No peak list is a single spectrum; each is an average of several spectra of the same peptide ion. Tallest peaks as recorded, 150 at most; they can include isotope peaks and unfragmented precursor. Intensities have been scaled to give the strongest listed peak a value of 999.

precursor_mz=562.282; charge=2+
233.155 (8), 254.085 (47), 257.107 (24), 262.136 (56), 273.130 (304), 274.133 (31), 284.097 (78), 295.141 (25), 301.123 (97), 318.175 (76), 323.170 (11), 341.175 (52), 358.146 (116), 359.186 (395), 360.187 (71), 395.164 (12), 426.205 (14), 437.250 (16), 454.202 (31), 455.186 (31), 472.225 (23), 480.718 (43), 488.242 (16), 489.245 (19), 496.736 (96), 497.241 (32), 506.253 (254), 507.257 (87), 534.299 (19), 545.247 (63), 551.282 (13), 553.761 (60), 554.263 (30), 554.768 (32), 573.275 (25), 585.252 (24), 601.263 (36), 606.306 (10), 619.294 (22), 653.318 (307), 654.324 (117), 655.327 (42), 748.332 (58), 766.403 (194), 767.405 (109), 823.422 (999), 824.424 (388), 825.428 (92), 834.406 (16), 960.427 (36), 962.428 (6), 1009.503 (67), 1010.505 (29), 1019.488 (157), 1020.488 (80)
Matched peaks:
y2	262.136
y3	359.186
y4	506.253
y5	653.318
y6	766.403
y7	823.422
y8	1009.503
b2	301.123
b3	358.146
y3-H2O	341.175
y4-H2O	488.242
y8-NH3²⁺	496.736
b2-NH3	284.097
b4-NH3	454.202
b5-NH3	601.263
b6-NH3	748.332
a2	273.130
precursor-NH3²⁺	553.761
FF internal	295.141
GLF internal	318.175
a2+i	274.133
y3+i	360.187
y8-NH3²⁺+i	497.241
y4+i	507.257
precursor-NH3²⁺+i	554.263
precursor-NH3²⁺+2i	554.768
y5+i	654.324
y5+2i	655.327
y6+i	767.405
y7+i	824.424
y7+2i	825.428
y8+i	1010.505
Proposed sequence: NWGLFFPDK (prob. 0.99)
Modifications: none
Formula: C56H74N12O13

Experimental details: The biological source of the sample is Zea mays. Fragmentation method: CID.